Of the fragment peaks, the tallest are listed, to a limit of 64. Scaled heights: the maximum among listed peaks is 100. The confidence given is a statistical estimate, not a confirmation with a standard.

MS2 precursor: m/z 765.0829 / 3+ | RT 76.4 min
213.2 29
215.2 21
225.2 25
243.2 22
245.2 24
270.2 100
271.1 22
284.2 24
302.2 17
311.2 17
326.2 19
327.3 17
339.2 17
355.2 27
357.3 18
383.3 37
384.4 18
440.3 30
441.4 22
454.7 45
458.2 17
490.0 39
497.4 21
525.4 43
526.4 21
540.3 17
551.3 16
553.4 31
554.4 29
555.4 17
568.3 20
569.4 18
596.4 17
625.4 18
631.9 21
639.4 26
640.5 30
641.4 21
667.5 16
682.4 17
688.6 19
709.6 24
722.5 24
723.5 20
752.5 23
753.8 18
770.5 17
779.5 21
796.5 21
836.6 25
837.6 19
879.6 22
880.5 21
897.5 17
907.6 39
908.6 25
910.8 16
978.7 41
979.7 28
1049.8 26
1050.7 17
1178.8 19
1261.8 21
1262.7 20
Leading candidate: VAVIGGGPAGGAAAETLAQGGIETIL
Match probability: 99%
Molecular formula: C100H169N27O34 | Error: -2.5 ppm | Matched intensity: 38% | Backbone bonds with an ion: 14 of 25 | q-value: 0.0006 | Source protein: Geranylgeranyl diphosphate reductase, chloroplastic (CHLP, Q9CA67) | Protein's organism: Arabidopsis thaliana | Precursor neutral mass: 2292.227 Da | Order taken from the database: V1-V3, G7-A9, L17-Q19, G20-T24
Fragment ions: 245.2 = y2 | 270.2 = b3 | 383.3 = b4 | 440.3 = b5 | 490.0 = b13^2 | 497.4 = b6 | 525.4 = b14^2 | 640.5 = b16^2 | 722.5 = b9 | 779.5 = b10 | 796.5 = b19^2 | 836.6 = b11 | 879.6 = a12 | 907.6 = b12 | 908.6 = b12 13C | 978.7 = b13 | 979.7 = b13 13C | 1178.8 = b15

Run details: Species of origin: Arabidopsis thaliana. Conditions of this sample: genotype: DCS4 overexpression (Flag tag); treatment: immunoprecipitation bait DCS4 (Flag tag). Cleaved with trypsin. The measurements used Orbitrap Fusion as the mass spectrometer and HCD for fragmentation. Fragments were measured at unit resolution, so match them within 0.5 m/z.